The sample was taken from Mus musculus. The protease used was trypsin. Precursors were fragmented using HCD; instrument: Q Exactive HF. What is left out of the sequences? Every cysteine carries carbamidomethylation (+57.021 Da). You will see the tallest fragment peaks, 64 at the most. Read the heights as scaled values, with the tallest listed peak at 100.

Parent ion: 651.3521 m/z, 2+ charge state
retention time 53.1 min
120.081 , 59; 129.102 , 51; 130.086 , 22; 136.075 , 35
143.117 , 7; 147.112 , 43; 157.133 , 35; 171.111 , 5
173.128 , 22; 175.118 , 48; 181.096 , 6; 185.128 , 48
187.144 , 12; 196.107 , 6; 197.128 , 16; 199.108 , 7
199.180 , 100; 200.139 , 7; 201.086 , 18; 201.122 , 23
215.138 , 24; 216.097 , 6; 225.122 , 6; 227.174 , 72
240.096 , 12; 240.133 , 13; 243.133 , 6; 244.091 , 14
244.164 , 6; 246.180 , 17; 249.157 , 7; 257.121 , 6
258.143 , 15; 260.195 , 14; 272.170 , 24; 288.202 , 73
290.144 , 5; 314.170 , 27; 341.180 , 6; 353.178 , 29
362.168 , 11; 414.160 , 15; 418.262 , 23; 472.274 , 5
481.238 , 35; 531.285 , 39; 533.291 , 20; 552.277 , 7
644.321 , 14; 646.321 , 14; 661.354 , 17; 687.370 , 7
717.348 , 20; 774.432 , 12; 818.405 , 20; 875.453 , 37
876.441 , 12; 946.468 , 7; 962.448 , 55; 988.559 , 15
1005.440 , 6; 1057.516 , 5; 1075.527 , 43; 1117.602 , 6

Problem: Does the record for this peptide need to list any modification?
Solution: No modifications to list.

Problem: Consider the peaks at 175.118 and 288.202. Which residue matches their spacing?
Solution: The two peaks differ by 113.084; this matches leucine or isoleucine (L/I), residue mass 113.084.

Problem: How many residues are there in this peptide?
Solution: Peptide length = 13 residues.

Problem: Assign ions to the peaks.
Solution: 175.118 y1 +R; 288.202 y2 +L; 531.285 y5 +GAD; 646.321 y6 +D; 717.348 y7 +A; 818.405 y8 +T; 962.448 y10 +SG; 1075.527 y11 +L; 227.174 b2 +LL; 1057.516 y11-H2O; 199.180 a2; 240.133 internal LSG-H2O; 244.091 internal ADG; 258.143 internal LSG

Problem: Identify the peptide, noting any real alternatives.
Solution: LLLSGTADGADLR
Confidence: firm, 99%

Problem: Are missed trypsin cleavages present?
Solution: It has none.

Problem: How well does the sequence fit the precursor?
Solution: Theoretical m/z 651.3566; mass error -6.9 ppm.

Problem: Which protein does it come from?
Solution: Ankyrin repeat domain-containing protein 17 (Ankrd17, Q99NH0), residues 149 to 161.

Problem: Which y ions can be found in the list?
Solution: y1, y2, y5, y6, y7, y8, y10 and y11.